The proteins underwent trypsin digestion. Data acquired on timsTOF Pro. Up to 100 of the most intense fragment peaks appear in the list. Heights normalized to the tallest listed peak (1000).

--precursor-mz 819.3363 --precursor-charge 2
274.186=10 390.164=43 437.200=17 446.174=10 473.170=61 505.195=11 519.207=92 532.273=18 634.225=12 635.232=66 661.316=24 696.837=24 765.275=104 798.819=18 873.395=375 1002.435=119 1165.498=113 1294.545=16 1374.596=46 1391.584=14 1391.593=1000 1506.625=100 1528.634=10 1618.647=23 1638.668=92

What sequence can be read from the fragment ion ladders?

At charge 2+, a precursor m/z of 819.3363 gives a neutral mass of 1636.658 Da.

y series (read from the C-terminus; start 19.018, water plus a proton):
y2 274.186: +255.168 = perhaps R + V (order unknown)
y4 532.273: +258.087 = a gap consistent with E + E
y5 661.316: +129.043 = E
y7 873.395: +212.079 = perhaps D + P (order unknown)
y8 1002.435: +129.040 = E
y9 1165.498: +163.063 = Y
y10 1294.545: +129.047 = E
y11 1391.593: +97.048 = P
y12 1506.625: +115.032 = D
Between the last y ion and the whole peptide (MH+): 131.04 = M

b ions read from the N-terminal end; the starting point is a proton (1.007):
b ion 473.170: +472.163 = a stretch of undetermined residues
b ion 765.275: +292.105 = perhaps E + Y (order unknown)

These singly charged ions give only part of the sequence: MDPEYE[212.079 Da]E[258.087 Da][255.168 Da].

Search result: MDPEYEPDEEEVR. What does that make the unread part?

212.079 = PD (calculated 212.080)
258.087 = EE (calculated 258.085)
255.168 = VR (calculated 255.170)
Total: 1636.656 Da calculated, 1636.658 Da from the precursor.

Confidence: confident
Fragment matches:
m/z 274.19: y2
m/z 390.16: int(PEY)
m/z 437.20: y7++
m/z 473.17: b4
m/z 505.20: int(DPEY)
m/z 519.21: int(PEYE)
m/z 532.27: y4
m/z 661.32: y5
m/z 765.28: b6
m/z 873.40: y7
m/z 1002.44: y8
m/z 1165.50: y9
m/z 1294.55: y10
m/z 1391.59: y11
m/z 1506.63: y12